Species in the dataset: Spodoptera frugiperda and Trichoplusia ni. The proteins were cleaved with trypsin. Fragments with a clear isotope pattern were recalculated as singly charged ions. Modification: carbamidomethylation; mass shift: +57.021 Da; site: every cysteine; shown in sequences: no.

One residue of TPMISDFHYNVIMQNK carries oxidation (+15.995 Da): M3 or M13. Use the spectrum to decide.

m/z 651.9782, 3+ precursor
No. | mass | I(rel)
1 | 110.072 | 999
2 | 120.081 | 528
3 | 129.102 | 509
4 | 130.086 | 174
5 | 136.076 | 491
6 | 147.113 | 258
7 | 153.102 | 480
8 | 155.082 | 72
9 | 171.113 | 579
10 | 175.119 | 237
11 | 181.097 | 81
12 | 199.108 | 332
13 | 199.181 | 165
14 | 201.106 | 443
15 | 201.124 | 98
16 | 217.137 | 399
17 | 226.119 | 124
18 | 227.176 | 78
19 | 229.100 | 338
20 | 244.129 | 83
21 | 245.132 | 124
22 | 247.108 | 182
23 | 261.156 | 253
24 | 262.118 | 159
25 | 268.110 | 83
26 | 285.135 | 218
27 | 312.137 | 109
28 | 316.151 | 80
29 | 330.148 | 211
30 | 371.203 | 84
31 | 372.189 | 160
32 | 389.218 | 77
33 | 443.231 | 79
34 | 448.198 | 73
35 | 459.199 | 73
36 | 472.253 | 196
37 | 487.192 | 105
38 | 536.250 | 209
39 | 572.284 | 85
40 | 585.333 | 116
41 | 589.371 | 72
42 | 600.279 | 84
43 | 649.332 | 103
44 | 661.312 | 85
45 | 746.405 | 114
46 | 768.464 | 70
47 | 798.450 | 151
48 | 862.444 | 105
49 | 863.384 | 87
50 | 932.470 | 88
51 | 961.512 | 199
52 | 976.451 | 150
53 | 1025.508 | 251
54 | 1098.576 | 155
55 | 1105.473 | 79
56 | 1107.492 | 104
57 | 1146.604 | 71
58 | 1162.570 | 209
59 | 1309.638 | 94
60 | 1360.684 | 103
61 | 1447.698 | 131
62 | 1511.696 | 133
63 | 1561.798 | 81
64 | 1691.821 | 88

What is seen for b3 at 330.148, y8 at 1025.508 and y9 at 1162.570 fits M13 and does not fit M3. So it is M13: TPMISDFHYNVIM(ox)QNK.

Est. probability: 0.99
Fragment assignments: y1 at 147.113, y2 at 261.156, y3 at 389.218, y4 at 536.250, y5 at 649.332, y7 at 862.444, y8 at 1025.508, y9 at 1162.570, y10 at 1309.638, y12 at 1511.696, b2 at 199.108, b3 at 330.148, b4 at 443.231, y1-H2O at 129.102, y1-NH3 at 130.086, y2-NH3 at 244.129, y3-H2O at 371.203, y3-NH3 at 372.189, y4-CH4SO at 472.253, y5-CH4SO at 585.333, y7-CH4SO at 798.450, y8-CH4SO at 961.512, y9-CH4SO at 1098.576, y12-CH4SO at 1447.698, y14-CH4SO at 1691.821, b2-H2O at 181.097, b3-H2O at 312.137, a2 at 171.113, int(PM-CO) at 201.106, int(IS) at 201.124, int(MI-CO) at 217.137, int(PM) at 229.100, int(MI) at 245.132, int(FH) at 285.135, int(ISD) at 316.151, int(FHY) at 448.198, int(SDFH) at 487.192, immonium H at 110.072, immonium F at 120.081, immonium Y at 136.076